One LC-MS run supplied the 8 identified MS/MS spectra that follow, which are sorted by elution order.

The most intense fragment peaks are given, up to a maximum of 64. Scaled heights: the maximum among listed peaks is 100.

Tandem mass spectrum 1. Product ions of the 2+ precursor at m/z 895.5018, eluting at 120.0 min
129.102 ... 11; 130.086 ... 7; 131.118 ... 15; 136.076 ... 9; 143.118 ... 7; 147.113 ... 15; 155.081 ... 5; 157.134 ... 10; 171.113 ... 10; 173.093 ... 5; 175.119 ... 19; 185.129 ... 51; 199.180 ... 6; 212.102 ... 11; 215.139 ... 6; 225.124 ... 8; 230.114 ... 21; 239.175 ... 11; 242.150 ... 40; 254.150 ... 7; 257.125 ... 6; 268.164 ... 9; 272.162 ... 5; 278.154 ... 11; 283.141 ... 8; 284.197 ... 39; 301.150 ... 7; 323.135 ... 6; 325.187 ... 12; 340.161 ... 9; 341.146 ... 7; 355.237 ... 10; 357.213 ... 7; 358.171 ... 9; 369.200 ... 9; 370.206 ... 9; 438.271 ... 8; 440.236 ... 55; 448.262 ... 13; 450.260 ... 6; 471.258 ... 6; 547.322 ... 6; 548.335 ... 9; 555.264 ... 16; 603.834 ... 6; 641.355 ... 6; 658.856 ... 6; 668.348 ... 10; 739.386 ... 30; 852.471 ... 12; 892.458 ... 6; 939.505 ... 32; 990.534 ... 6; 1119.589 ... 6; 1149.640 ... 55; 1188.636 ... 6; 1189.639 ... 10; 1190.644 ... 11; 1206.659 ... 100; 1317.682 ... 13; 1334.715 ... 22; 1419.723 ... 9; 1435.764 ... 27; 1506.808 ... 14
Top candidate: IAVATQGPISIAIDAGHR
How sure: high
Protein's organism: Caenorhabditis elegans
Precursor neutral mass: 1788.989 Da
Residues the ladder does not order: I1-A2, P8-I9, G16-H17
Annotation:
143.118  internal AV-CO
155.081  internal GP
157.134  a2
171.113  internal AV
173.093  internal AT
175.119  y1
185.129  b2
212.102  internal TQ-H2O
230.114  internal TQ
254.150  internal VAT-H2O
268.164  internal GPI
272.162  internal VAT
283.141  internal QGP
284.197  b3
301.150  internal ATQ
355.237  b4
358.171  internal ATQG
369.200  y3
438.271  b5-H2O
440.236  y4
555.264  y5
603.834  y12^2
658.856  y13-H2O^2
668.348  y6
739.386  y7
852.471  y8
939.505  y9
1149.640  y11
1189.639  y12-NH3
1190.644  y12-NH3 M+1
1206.659  y12
1317.682  y13-NH3
1334.715  y13
1435.764  y14
1506.808  y15
Likely interfering peptide: LQQTQAQVDEVVGIMK [z=2] - y1 147.113, b2 242.150, y2 278.154, b3 370.206, y4 448.262, b4 471.258, y11 1188.636

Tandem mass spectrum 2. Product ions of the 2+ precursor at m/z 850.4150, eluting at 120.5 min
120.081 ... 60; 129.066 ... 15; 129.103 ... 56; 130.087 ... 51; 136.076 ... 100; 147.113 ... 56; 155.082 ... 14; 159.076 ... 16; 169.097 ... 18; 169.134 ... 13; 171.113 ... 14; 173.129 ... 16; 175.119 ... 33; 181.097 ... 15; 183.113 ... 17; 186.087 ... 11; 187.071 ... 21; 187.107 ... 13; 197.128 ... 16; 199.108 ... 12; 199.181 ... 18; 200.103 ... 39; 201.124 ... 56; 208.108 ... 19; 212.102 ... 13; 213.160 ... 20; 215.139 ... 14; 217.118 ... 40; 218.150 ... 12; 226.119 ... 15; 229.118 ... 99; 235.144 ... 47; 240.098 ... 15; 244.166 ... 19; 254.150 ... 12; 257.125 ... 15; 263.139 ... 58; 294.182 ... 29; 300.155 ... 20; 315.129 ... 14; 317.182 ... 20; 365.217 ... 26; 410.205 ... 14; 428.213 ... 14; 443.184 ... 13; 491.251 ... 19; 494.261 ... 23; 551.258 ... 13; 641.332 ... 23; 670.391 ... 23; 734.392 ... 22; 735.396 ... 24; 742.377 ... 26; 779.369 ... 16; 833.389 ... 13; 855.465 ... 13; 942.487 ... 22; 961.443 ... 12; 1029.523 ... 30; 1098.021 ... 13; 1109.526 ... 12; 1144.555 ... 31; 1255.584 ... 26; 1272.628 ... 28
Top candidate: LDAQQDSSLTFEAFK
How sure: high
Protein's organism: Caenorhabditis elegans
Precursor neutral mass: 1698.815 Da
Residues the ladder does not order: L1-D2
Annotation:
120.081  F immonium
129.103  y1-H2O
130.087  y1-NH3
147.113  y1
159.076  internal DA-CO
187.071  internal DA
197.128  internal LT-H2O
200.103  internal AQ
201.124  a2
215.139  internal LT
229.118  b2
257.125  internal QQ
294.182  y2
300.155  b3
315.129  internal DAQ
365.217  y3
410.205  b4-H2O
428.213  b4
491.251  internal LTFE
494.261  y4
641.332  y5
742.377  y6
855.465  y7
942.487  y8
1029.523  y9
1144.555  y10
1255.584  y11-NH3
1272.628  y11

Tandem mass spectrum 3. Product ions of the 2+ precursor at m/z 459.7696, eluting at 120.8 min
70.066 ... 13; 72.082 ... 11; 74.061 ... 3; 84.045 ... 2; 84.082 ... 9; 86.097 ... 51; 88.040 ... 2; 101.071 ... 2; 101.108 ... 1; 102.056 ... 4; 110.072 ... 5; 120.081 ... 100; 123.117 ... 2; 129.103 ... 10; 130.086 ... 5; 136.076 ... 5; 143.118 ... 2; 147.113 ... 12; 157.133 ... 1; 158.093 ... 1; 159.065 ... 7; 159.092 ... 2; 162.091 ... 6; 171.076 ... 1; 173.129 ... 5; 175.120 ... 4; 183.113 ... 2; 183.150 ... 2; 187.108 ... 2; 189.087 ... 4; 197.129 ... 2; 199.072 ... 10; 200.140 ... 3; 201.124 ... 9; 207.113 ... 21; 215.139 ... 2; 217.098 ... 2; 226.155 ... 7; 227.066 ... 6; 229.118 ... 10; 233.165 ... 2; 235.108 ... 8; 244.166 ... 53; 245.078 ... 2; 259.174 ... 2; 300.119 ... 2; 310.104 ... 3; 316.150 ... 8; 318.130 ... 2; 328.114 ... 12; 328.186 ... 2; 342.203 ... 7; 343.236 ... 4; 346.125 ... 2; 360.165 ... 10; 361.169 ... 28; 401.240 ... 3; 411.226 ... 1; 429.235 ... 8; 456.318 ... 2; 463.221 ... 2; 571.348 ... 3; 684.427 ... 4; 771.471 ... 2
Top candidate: FSIDLVPK
How sure: high
Protein's organism: Caenorhabditis elegans
Precursor neutral mass: 917.525 Da
Residues the ladder does not order: none
Annotation:
70.066  P immonium
72.082  V immonium
84.082  K-NH3 immonium
86.097  L/I immonium
88.040  D immonium
101.108  K immonium
120.081  F immonium
129.103  y1-H2O
130.086  y1-NH3
147.113  y1
173.129  internal SI-CO
183.113  internal SI-H2O
197.129  internal VP
201.124  internal SI
207.113  a2
217.098  b2-H2O
226.155  y2-H2O
229.118  internal ID
235.108  b2
244.166  y2
316.150  internal SID
328.186  internal DLV
342.203  internal IDL
343.236  y3
429.235  internal SIDL
456.318  y4
463.221  b4
571.348  y5
684.427  y6
771.471  y7

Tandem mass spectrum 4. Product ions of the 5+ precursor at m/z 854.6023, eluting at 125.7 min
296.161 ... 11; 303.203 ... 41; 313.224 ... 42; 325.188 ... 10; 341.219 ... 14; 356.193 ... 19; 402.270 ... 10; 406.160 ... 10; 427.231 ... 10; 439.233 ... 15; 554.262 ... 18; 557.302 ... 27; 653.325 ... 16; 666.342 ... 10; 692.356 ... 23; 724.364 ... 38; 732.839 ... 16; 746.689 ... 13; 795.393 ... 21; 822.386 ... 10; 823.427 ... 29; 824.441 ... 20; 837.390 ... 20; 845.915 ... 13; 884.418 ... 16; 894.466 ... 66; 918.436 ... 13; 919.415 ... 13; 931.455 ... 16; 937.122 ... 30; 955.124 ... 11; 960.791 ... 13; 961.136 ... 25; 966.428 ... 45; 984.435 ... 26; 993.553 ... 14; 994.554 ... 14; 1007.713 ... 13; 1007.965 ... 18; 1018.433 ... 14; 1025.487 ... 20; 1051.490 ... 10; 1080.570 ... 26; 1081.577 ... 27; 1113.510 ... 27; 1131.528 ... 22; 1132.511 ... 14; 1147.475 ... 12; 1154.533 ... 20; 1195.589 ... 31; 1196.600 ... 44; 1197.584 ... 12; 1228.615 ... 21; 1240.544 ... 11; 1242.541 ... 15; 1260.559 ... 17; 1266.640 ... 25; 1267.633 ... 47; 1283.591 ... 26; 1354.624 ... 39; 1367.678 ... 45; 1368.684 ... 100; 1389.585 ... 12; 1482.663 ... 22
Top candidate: EIAAEHGFEFEEAGTSVIDHHNYDQTLDSGDHTTLVVGK
How sure: fairly high
Protein's organism: Caenorhabditis elegans
Precursor neutral mass: 4267.975 Da
Residues the ladder does not order: E1-E9, G14-T15, S16-V17, I18-L27, S29-L35, V37-K39
Annotation:
296.161  b3-H2O
303.203  y3
402.270  y4
406.160  internal EFE
557.302  y11^2
822.386  y22^3
837.390  b8-H2O
884.418  y24^3
937.122  y26^3
960.791  y27^3
966.428  b9-H2O
984.435  b9
1007.965  b19-H2O^2
1113.510  b10-H2O
1131.528  b10
1228.615  y12
1242.541  b11-H2O
1260.559  b11
1283.591  b23-H2O^2
1367.678  y25-H2O^2
1389.585  b12
Likely interfering peptide: NIQAEEMVEFDSGIK [z=2] - b3 356.193, b4 427.231, y6 666.342, y10 1154.533, y12 1354.624

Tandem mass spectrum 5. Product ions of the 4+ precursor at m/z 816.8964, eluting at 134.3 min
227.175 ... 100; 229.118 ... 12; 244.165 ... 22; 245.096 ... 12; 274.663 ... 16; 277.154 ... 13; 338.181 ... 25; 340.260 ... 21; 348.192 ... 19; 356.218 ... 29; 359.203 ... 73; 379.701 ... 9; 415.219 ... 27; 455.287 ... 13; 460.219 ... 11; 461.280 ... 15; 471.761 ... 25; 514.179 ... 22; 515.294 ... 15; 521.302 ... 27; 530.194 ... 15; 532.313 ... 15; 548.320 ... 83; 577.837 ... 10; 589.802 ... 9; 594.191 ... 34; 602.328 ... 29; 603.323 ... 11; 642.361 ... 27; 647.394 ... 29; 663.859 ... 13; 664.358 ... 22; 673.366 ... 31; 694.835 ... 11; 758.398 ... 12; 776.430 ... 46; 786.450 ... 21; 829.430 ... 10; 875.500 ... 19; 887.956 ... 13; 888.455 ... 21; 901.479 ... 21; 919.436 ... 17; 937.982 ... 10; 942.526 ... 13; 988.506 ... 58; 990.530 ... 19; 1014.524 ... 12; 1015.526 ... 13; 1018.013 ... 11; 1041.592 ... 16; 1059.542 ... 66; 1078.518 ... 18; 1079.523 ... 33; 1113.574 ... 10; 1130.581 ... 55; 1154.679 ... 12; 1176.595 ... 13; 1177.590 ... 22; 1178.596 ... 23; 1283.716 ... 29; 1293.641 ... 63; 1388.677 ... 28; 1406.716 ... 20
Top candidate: SLHPSVHALVLEPM[Oxidation]M[Oxidation]SDPDGEDVEVPYIR
How sure: high
Protein's organism: Caenorhabditis elegans
Precursor neutral mass: 3263.556 Da
Residues the ladder does not order: S1-H3, P4-H7, P13-D17, P18-D19, G20-E21, P26-R29
Annotation:
274.663  y4^2
277.154  b8^3
338.181  b3
379.701  b7^2
415.219  b8^2
455.287  internal LVLE
471.761  b9^2
514.179  internal PDGED
521.302  b10^2
548.320  y4
577.837  b11^2
594.191  internal PM[Oxidation]M[Oxidation]SD
603.323  b6-H2O
642.361  b12^2
647.394  y5
694.835  y12^2
758.398  b7
776.430  y6
829.430  b8
875.500  y7
942.526  b9
990.530  y8
1041.592  b10
1154.679  b11
1176.595  y10
1283.716  b12
1388.677  y12
Likely interfering peptide: LLIYAASDLASGVPSR [z=2] - b2 227.175, b3 340.260, y3 359.203, y5 515.294, y6 602.328, y7 673.366, y8 786.450, y9 901.479, y10 988.506, y11 1059.542, y12 1130.581, y13 1293.641

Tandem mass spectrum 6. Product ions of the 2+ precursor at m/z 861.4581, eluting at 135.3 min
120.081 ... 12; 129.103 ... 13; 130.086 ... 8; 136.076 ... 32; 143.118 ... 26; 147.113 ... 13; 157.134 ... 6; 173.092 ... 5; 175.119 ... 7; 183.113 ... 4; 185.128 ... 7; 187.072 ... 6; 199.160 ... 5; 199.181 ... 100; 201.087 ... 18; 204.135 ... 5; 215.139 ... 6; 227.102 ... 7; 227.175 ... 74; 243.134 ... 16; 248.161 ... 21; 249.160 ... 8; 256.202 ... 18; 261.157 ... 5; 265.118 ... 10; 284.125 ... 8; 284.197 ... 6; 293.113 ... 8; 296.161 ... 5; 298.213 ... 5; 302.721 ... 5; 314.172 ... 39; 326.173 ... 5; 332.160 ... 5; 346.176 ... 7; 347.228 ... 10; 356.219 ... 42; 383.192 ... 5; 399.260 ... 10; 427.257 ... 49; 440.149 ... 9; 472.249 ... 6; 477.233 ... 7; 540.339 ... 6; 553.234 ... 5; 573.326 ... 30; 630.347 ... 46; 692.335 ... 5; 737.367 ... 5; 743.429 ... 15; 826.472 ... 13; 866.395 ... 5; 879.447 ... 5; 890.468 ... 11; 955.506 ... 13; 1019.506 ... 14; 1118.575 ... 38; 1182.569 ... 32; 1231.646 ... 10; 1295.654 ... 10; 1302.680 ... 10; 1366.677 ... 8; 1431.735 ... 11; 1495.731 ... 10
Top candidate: IIEAIYEM[Oxidation]LGPEVTK
How sure: high
Protein's organism: Caenorhabditis elegans
Precursor neutral mass: 1720.902 Da
Residues the ladder does not order: P11-E12
Annotation:
129.103  y1-H2O
130.086  y1-NH3
136.076  Y immonium
147.113  y1
157.134  internal AI-CO
173.092  internal EA-CO
185.128  internal AI
199.181  a2
201.087  internal EA
215.139  internal IE-CO
227.102  internal PE
227.175  b2
243.134  internal IE
248.161  y2
265.118  internal YE-CO
284.125  internal GPE
293.113  internal YE
296.161  internal IEA-H2O
314.172  internal IEA
326.173  internal PEV
347.228  y3
356.219  b3
383.192  internal GPEV
399.260  a4
427.257  b4
440.149  internal YEM[Oxidation]
477.233  internal EAIY
540.339  b5
553.234  internal IYEM[Oxidation]
573.326  y5
630.347  y6
743.429  y7
826.472  y8-CH4SO
890.468  y8
955.506  y9-CH4SO
1019.506  y9
1118.575  y10-CH4SO
1182.569  y10
1295.654  y11
1366.677  y12
1431.735  y13-CH4SO
1495.731  y13

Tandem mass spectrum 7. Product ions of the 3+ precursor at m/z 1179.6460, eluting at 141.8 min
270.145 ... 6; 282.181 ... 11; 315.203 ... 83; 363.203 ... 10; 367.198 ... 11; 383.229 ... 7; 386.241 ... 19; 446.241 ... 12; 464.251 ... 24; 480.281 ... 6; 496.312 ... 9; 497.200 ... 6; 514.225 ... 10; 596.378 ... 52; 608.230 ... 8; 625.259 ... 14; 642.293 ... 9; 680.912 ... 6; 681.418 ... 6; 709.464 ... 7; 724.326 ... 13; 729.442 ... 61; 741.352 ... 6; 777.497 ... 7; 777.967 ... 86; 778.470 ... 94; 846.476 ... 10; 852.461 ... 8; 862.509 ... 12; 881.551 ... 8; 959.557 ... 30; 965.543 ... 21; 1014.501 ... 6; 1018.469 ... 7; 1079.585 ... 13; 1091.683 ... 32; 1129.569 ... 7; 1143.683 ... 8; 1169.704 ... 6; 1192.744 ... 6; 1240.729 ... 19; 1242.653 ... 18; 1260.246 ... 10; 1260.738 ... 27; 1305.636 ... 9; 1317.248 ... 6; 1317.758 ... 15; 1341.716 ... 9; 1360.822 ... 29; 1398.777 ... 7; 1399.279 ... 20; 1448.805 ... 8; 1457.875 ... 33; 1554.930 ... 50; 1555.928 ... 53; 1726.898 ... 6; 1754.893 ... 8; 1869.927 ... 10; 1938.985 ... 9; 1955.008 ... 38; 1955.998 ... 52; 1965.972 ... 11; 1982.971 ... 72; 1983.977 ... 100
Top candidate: LDGNNQVYNPTSERAPLLPPPATPITALPLAPAK
How sure: fairly high
Protein's organism: Caenorhabditis elegans
Precursor neutral mass: 3535.916 Da
Residues the ladder does not order: L1-N5, P10-L17, P21-A22, P24-I25, T26-A27, P29-L30, P32-K34
Annotation:
270.145  internal PAT
282.181  internal APL
315.203  y3
363.203  internal PPPA
367.198  internal PPAT
383.229  internal ATPI
386.241  y4
464.251  internal PPPAT
480.281  internal PATPI
496.312  internal PITAL
497.200  b5-NH3
514.225  b5
596.378  y6
625.259  b6-NH3
642.293  b6
680.912  y14^2
681.418  y14^2 M+1
709.464  y7
724.326  b7-NH3
729.442  y15^2
741.352  b7
777.967  y16^2
778.470  y16^2 M+1
881.551  y9
1018.469  b9
1091.683  y11
1192.744  y12
1260.246  y25^2
1260.738  y25^2 M+1
1317.248  y26^2
1317.758  y26^2 M+1
1360.822  y14
1398.777  y27^2
1399.279  y27^2 M+1
1457.875  y15
1554.930  y16
1555.928  y16 M+1
1869.927  b17
1955.008  a18
1955.998  a18 M+1
1965.972  b18-NH3
1982.971  b18
1983.977  b18 M+1

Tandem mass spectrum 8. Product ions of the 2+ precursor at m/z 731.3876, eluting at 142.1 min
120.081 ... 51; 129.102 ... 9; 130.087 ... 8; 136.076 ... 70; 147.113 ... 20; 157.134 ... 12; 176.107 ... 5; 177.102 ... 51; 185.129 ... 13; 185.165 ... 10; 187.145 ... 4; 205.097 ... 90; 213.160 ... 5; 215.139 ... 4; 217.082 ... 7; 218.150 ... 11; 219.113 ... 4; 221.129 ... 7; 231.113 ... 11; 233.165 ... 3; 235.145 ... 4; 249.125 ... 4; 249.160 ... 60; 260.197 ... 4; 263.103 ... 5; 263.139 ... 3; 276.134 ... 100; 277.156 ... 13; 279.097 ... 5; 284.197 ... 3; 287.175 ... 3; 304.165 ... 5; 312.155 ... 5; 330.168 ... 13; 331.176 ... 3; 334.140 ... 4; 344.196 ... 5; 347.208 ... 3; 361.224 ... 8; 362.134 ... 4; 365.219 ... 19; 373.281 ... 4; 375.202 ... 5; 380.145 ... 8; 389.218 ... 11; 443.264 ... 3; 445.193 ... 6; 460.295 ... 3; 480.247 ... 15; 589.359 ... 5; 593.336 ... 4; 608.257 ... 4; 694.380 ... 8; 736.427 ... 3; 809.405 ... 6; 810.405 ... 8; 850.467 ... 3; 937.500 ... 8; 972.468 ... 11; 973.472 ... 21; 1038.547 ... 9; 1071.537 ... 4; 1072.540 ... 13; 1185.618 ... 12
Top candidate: YLFTSNFSELIK
How sure: high
Protein's organism: Caenorhabditis elegans
Precursor neutral mass: 1460.761 Da
Residues the ladder does not order: Y1-L2, S8-E9
Annotation:
120.081  F immonium
129.102  y1-H2O
130.087  y1-NH3
136.076  Y immonium
147.113  y1
249.160  a2
260.197  y2
277.156  b2
312.155  internal SEL-H2O
330.168  internal SEL
373.281  y3
589.359  y5
736.427  y6
850.467  y7
937.500  y8
1038.547  y9
1185.618  y10

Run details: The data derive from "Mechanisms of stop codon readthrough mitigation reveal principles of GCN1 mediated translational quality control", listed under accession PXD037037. Species in the dataset: Caenorhabditis elegans and Homo sapiens. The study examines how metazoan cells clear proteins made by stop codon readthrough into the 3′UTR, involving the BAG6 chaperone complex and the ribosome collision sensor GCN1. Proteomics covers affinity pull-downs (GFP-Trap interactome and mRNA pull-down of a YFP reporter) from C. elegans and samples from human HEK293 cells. Protein digestion was performed with trypsin. Instrument: Q Exactive HF (fragmentation by HCD).